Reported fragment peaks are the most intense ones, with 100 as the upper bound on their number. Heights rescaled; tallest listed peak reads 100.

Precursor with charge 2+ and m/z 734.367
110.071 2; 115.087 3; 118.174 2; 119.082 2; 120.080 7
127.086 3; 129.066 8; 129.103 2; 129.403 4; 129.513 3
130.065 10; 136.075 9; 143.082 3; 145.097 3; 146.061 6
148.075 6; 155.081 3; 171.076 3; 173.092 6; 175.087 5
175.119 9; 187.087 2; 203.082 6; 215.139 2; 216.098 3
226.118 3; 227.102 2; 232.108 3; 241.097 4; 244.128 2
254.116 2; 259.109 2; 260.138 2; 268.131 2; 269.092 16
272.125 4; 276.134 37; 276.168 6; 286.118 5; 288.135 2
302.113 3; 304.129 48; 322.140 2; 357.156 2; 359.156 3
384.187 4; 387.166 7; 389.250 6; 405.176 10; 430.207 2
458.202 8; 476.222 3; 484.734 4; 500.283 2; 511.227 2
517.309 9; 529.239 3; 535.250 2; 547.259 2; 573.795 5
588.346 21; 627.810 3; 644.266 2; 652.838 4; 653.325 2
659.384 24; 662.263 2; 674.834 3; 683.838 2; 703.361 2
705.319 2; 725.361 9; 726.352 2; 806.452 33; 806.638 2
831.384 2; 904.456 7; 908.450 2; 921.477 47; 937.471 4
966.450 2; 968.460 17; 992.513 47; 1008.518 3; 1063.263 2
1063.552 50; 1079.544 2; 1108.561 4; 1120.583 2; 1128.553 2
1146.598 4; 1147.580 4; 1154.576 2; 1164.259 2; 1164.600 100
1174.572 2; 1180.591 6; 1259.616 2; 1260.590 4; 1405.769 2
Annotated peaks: 1164.600 = y11+, 1063.552 = y10+, 304.129 = b2+, 992.513 = y9+, 921.477 = y8+, 276.134 = a2+, 806.452 = y7+, 659.384 = y6+, 588.346 = y5+, 405.176 = b3+, 517.309 = y4+, 175.119 = y1+, 725.361 = p-H2O++, 458.202 = b4-H2O+, 387.166 = b3-H2O+, 120.080 = F immonium, 904.456 = y8-NH3+, 389.250 = y3+, 276.168 = y2+, 173.092 = int TA, 286.118 = b2-H2O+, 573.795 = y11-H2O++, 1146.598 = y11-H2O+, 1147.580 = y11-NH3+, 226.118 = int TAA-H2O, 674.834 = y12-H2O++, 529.239 = b5-H2O+, 145.097 = int TA-CO, 155.081 = int TA-H2O, 359.156 = int TAAD, 143.082 = int AA, 115.087 = int AA-CO, 244.128 = int TAA, 215.139 = int IT, 500.283 = y4-NH3+, 683.838 = y12++, 644.266 = b6-H2O+
Putative IDs:
- TW(ox)TAADFAAQITR	75%

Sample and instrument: The biological material was derived from Rattus norvegicus. Sample details: material: decellularized polycaprolactone fiber reinforced biotube. Proteins were subjected to digestion with trypsin. Fragmentation was carried out by HCD, with Orbitrap Fusion as the instrument.